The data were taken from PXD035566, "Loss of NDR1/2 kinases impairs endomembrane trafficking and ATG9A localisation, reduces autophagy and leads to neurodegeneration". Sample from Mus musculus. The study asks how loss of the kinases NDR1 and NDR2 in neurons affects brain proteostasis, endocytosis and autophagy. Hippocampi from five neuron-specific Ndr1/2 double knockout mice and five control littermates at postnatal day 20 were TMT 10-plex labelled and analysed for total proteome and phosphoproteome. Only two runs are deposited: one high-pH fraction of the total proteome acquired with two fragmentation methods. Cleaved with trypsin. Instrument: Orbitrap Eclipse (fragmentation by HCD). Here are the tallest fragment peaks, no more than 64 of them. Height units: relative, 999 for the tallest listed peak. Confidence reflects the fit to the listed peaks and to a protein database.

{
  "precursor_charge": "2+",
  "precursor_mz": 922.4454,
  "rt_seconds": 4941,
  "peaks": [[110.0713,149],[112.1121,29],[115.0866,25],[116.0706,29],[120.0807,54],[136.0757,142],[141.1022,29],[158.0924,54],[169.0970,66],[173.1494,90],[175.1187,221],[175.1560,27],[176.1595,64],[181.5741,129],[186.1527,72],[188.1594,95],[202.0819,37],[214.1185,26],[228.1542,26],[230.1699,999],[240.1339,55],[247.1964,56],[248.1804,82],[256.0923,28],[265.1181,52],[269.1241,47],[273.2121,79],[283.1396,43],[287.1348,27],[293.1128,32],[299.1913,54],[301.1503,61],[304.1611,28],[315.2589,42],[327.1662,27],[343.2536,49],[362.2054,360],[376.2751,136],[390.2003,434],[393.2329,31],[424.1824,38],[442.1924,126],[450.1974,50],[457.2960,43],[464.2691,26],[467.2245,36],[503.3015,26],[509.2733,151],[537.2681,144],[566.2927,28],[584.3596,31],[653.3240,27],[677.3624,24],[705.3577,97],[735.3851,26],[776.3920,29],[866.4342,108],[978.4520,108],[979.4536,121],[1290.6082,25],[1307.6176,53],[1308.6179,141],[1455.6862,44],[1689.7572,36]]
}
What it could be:
1. [+229.1629]-C[+57.0215]FPAASDVNSVYER (prob. 99%)
Molecular formula: C77[13C]4H123N20[15N]O26S
Error: -0.6 ppm
Bonds covered: 10 of 13
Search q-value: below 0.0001
Protein match: SH3 and multiple ankyrin repeat domains protein 2 (Shank2, Q80Z38)
Organism: Mus musculus
Measured neutral mass: 1842.876 Da
Residues whose order the peaks leave open: P3-A4, S6-D7, V8-N9
Marked peaks:
* 120.0807 = F immonium
* 136.0757 = Y immonium
* 158.0924 = y1-NH3
* 175.1187 = y1
* 230.1699 = cleaved tag
* 240.1339 = int(PAA)
* 283.1396 = int(VNS-H2O)
* 287.1348 = y2-NH3
* 301.1503 = int(VNS)
* 304.1611 = y2
* 327.1662 = int(PAAS)
* 362.2054 = a1
* 390.2003 = b1
* 442.1924 = int(PAASD)
* 450.1974 = y3-NH3
* 467.2245 = y3
* 509.2733 = a2
* 537.2681 = b2
* 566.2927 = y4
* 653.3240 = y5
* 677.3624 = a4
* 705.3577 = b4
* 776.3920 = b5
* 866.4342 = y7
* 978.4520 = b7
* 979.4536 = b7 iso1
* 1307.6176 = y12